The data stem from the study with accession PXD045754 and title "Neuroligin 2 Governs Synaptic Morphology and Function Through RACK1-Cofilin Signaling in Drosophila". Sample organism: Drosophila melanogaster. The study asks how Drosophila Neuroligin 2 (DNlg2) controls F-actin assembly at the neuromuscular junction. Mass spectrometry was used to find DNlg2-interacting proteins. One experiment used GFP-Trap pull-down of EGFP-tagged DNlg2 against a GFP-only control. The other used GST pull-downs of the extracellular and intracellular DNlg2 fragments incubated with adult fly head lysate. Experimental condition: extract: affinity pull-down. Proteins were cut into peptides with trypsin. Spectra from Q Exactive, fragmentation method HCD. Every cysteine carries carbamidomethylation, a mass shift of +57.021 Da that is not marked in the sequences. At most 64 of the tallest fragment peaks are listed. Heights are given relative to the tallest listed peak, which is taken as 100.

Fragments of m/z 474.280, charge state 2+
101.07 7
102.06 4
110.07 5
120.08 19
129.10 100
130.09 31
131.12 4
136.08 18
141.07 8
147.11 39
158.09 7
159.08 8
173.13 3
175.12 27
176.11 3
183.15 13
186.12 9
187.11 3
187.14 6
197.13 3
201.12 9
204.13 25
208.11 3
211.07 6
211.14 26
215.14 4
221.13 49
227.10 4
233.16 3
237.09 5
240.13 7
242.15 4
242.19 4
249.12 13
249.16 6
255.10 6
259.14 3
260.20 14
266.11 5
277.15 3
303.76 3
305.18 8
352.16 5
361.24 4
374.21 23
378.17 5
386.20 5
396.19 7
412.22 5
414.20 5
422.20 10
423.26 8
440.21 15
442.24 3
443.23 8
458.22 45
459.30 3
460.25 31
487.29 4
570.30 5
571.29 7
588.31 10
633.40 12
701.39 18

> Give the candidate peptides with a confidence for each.
GEKPLYLK, 99%

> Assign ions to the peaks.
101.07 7 ?
102.06 4 imm. E
110.07 5 ?
120.08 19 ?
129.10 100 y1-18
130.09 31 y1-17
131.12 4 ?
136.08 18 imm. Y
141.07 8 ?
147.11 39 y1
158.09 7 ?
159.08 8 a2
173.13 3 ?
175.12 27 ?
176.11 3 ?
183.15 13 ?
186.12 9 ?
187.11 3 ?
187.14 6 ?
197.13 3 ?
201.12 9 ?
204.13 25 ?
208.11 3 ?
211.07 6 ?
211.14 26 ?
215.14 4 ?
221.13 49 ?
227.10 4 ?
233.16 3 ?
237.09 5 ?
240.13 7 ?
242.15 4 ?
242.19 4 y2-18
249.12 13 ?
249.16 6 ?
255.10 6 ?
259.14 3 ?
260.20 14 y2
266.11 5 ?
277.15 3 ?
303.76 3 ?
305.18 8 ?
352.16 5 ?
361.24 4 ?
374.21 23 ?
378.17 5 ?
386.20 5 ?
396.19 7 ?
412.22 5 b4
414.20 5 ?
422.20 10 ?
423.26 8 y3
440.21 15 ?
442.24 3 ?
443.23 8 ?
458.22 45 ?
459.30 3 ?
460.25 31 ?
487.29 4 ?
570.30 5 ?
571.29 7 ?
588.31 10 ?
633.40 12 y5
701.39 18 ?

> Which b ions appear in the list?
b4.

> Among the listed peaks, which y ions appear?
y1, y2, y3 and y5.

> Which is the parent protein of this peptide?
Acetyl-coenzyme A synthetase (AcCoAS, Q9VP61), residues 200 to 207.

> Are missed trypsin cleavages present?
There are none.